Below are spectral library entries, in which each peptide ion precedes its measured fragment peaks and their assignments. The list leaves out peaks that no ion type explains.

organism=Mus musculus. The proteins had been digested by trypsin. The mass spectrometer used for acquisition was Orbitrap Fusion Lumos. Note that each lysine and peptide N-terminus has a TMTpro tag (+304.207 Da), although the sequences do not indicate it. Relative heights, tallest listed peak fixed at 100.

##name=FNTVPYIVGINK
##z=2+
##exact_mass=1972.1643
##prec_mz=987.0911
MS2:
233.128=9 [int. PY-CO],
261.123=23 [int. PY],
305.214=32 [whole tag],
374.207=16 [int. PYI],
424.287=12 [a1],
451.320=31 [y1],
452.283=35 [b1],
473.277=8 [int. VPYI],
530.299=7 [int. PYIVG],
565.363=49 [y2],
566.326=32 [b2],
639.379=16 [a3],
649.363=16 [b3-H2O],
667.374=82 [b3],
678.448=12 [y3],
735.468=65 [y4],
738.446=36 [a4],
748.432=25 [b4-H2O],
766.443=100 [b4],
834.536=27 [y5],
947.620=11 [y6],
1026.557=12 [b6],
1139.641=9 [b7],
1207.738=62 [y8],
1238.710=13 [b8]
$$$$
ID confidence: 99%

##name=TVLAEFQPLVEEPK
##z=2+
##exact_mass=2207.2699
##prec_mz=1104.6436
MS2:
120.080=4 [Imm-F],
183.148=4 [int. PL-CO],
211.143=6 [int. PL],
229.118=2 [int. VE],
276.134=4 [int. FQ],
305.214=12 [whole tag],
310.212=2 [int. PLV],
358.161=2 [int. VEE],
378.266=4 [a1],
406.262=29 [b1],
439.255=3 [int. PLVE],
451.319=13 [y1],
477.335=7 [a2],
487.319=6 [b2-H2O],
505.330=34 [b2],
530.360=2 [y2-H2O],
548.372=100 [y2],
568.298=3 [int. PLVEE],
590.419=5 [a3],
618.414=37 [b3],
659.404=12 [y3-H2O],
661.456=2 [a4],
677.415=10 [y3],
689.451=30 [b4],
788.445=5 [y4-H2O],
790.501=4 [a5],
806.457=14 [y4],
818.494=41 [b5],
905.524=7 [y5],
937.568=6 [a6],
965.563=22 [b6],
1018.605=2 [y6],
1065.624=5 [a7],
1075.608=2 [b7-H2O],
1093.621=30 [b7],
1115.662=21 [y7],
1225.720=2 [y8-H2O],
1226.704=4 [y8-NH3],
1303.754=4 [b9],
1402.835=2 [b10]
$$$$
ID confidence: 99%

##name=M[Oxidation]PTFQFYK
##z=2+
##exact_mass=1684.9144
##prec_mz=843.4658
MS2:
120.080=8 [Imm-F],
136.075=11 [Imm-Y],
305.214=66 [whole tag],
451.319=100 [y1],
452.250=50 [b1],
474.234=10 [int. PTFQ],
586.352=8 [b3-CH4SO],
614.383=36 [y2],
621.305=7 [int. PTFQF],
733.419=15 [b4-CH4SO],
761.452=38 [y3],
861.481=24 [b5-CH4SO],
889.510=23 [y4],
925.480=8 [b5],
1008.549=16 [b6-CH4SO],
1036.577=23 [y5],
1072.548=10 [b6],
1171.612=10 [b7-CH4SO],
1234.680=52 [y7]
$$$$
ID confidence: 99%